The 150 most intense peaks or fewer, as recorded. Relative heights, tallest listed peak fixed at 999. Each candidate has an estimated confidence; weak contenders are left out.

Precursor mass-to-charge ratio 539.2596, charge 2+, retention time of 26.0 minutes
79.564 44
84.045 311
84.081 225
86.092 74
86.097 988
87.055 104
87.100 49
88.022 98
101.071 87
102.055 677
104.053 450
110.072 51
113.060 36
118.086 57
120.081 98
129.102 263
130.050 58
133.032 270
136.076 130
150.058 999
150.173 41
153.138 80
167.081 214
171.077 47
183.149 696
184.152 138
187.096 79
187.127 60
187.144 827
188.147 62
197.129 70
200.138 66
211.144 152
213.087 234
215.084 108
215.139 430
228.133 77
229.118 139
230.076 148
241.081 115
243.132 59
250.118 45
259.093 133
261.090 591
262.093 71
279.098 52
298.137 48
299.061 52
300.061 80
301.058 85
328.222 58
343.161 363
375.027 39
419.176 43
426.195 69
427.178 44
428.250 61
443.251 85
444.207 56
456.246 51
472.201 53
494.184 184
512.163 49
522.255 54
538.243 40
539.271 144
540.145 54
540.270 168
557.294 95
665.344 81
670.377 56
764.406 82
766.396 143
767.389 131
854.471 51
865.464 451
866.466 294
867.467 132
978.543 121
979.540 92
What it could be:
* TIIDNIEEM (99%)
Error: -1.2 ppm; Source protein: C-type lectin domain family 2 member B (CLEC2B, Q92478); Residues: 71-79; Taxon: Homo sapiens; Order taken from the database: T1-I2
Peak labels: 150.06 is y1; 279.10 is y2; 215.14 is b2; 328.22 is b3; 443.25 is b4; 557.29 is b5; 670.38 is b6; 261.09 is y2-18; 197.13 is b2-18; 187.14 is a2; 343.16 is internal IDN; 456.25 is internal IIDN; 472.20 is internal DNIE; 84.05 is imm. E-18; 86.10 is imm. L/I; 87.06 is imm. N; 102.06 is imm. E; 104.05 is imm. M; 87.10 is imm. L/I+i; 188.15 is a2+i; 262.09 is y2-18+i

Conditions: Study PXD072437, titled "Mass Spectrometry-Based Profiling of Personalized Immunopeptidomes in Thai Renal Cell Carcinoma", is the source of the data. Material from Homo sapiens was analysed. No enzymatic digestion preceded the measurement of these peptides. The data come from Q Exactive HF.